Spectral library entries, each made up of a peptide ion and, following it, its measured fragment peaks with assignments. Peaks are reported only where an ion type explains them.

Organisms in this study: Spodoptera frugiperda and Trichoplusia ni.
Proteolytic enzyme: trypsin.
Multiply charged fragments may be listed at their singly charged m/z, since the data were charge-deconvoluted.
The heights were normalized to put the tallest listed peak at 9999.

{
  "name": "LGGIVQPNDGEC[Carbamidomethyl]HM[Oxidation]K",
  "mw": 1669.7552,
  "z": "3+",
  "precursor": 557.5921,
  "peaks": [[228.134, 9999, "b3"], [1103.424, 7475, "y9"], [129.102, 7387, "y1-H2O"], [1039.425, 7114, "y9-CH4SO"], [147.113, 5663, "y1"], [143.118, 5102, "a2"], [171.113, 4228, "b2"], [313.223, 3125, "a4"], [110.072, 3078, "immonium H"], [130.086, 2900, "y1-NH3"], [1214.461, 1907, "y10-NH3"], [777.298, 1898, "y6"], [327.203, 1743, "GGIV internal"], [200.139, 1686, "a3"], [892.322, 1684, "y7"], [713.305, 1367, "y6-CH4SO"], [294.147, 1304, "y2"], [341.219, 1243, "b4"], [591.239, 1200, "y4"], [527.242, 895, "y4-CH4SO"], [1006.368, 780, "y8"], [270.180, 764, "GIV internal"], [828.329, 714, "y7-CH4SO"]]
}
Assignment confidence: 99%

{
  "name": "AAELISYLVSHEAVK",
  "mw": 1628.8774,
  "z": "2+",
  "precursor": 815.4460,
  "peaks": [[272.124, 9999, "b3"], [143.082, 5953, "b2"], [1132.600, 4984, "y10"], [385.209, 3914, "b4"], [147.113, 2917, "y1"], [670.353, 2377, "y6"], [129.102, 2258, "y1-H2O"], [115.087, 2064, "a2"], [1245.685, 1888, "y11"], [136.076, 1830, "immonium Y"], [769.423, 1636, "y7"], [882.505, 1600, "y8"], [1045.568, 1547, "y9"], [130.086, 1530, "y1-NH3"], [110.072, 1491, "immonium H"], [583.323, 1208, "y5"], [314.170, 1179, "AEL internal"], [357.217, 1146, "a4"], [425.179, 848, "SHEA internal"], [446.261, 844, "y4"]]
}
Assignment confidence: 99%